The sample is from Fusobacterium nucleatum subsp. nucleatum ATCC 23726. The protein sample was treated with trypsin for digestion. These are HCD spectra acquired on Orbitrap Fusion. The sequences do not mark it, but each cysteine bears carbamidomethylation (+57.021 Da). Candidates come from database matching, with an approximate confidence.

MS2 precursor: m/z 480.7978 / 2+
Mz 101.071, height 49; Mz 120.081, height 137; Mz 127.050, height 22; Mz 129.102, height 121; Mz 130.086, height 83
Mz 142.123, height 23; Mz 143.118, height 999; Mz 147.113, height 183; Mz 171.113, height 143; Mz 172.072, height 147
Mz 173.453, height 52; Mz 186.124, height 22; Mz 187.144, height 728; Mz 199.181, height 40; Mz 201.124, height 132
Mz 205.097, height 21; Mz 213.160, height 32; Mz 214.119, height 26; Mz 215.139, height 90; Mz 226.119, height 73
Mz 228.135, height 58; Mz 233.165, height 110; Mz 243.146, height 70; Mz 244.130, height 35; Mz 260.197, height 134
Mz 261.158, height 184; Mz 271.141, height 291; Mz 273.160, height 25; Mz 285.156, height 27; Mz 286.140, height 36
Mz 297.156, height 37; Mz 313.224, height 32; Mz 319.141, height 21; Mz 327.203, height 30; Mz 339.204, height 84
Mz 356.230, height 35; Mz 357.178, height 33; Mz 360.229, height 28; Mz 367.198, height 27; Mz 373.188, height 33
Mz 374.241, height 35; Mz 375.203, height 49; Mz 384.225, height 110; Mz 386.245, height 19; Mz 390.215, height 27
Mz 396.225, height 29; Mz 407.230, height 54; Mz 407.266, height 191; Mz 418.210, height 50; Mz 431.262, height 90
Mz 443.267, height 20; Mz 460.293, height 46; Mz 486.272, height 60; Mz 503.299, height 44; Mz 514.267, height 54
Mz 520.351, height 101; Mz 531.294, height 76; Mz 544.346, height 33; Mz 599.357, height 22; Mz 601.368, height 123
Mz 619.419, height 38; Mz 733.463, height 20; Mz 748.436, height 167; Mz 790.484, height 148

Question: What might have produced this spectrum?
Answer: GIGNVIFIK
ID confidence: confident, 99%

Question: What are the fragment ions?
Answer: y1 147.113; y2 260.197; y3 407.266; y4 520.351; y5 619.419; y6 733.463; y7 790.484; b2 171.113; b3 228.135; y1-H2O 129.102; y1-NH3 130.086; a2 143.118; int GNV 271.141; int IGN 285.156; int NVI 327.203; int VIF 360.229; int IGNV 384.225; immonium F 120.081

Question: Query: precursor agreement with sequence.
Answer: The deviation from the calculated m/z of 480.7975 is +0.7 ppm.

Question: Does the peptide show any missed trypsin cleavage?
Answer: Missed cleavages: none.